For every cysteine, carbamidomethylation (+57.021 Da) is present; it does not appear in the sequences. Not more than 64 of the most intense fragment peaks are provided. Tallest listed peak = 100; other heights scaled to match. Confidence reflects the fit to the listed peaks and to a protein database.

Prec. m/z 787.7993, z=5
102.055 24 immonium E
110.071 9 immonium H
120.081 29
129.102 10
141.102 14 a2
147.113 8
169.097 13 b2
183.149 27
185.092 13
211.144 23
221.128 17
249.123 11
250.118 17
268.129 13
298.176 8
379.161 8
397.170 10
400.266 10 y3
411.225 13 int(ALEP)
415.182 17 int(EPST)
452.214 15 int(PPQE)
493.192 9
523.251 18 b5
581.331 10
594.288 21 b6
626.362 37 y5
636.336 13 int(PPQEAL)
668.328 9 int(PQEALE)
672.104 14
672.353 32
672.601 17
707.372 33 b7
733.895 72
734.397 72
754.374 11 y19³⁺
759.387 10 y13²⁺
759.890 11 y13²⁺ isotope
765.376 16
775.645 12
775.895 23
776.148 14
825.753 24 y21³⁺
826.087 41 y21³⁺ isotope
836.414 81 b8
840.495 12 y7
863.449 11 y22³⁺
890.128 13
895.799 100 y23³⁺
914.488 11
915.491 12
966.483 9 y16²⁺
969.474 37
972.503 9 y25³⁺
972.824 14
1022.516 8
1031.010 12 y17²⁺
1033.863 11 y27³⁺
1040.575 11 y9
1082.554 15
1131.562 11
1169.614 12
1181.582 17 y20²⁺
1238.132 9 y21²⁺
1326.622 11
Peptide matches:
1. APPQEALEPSTEPLLTTVEEREPENHAETLPEKPR, probability 0.99
Modifications: none
Formula: C170H272N46O61
Share of listed intensity explained: 50%
Measured neutral mass: 3933.960 Da
Order taken from the database: A1-P2, P3-E5, P9-S10, T11-E12, T17-V18, E20-E22, P23-H26, A27-E28, T29-L30, P31-E32, K33-R35

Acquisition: Organism: Homo sapiens. Experimental condition: material: ejaculated spermatozoa. The proteins underwent trypsin digestion. Fragmentation = HCD.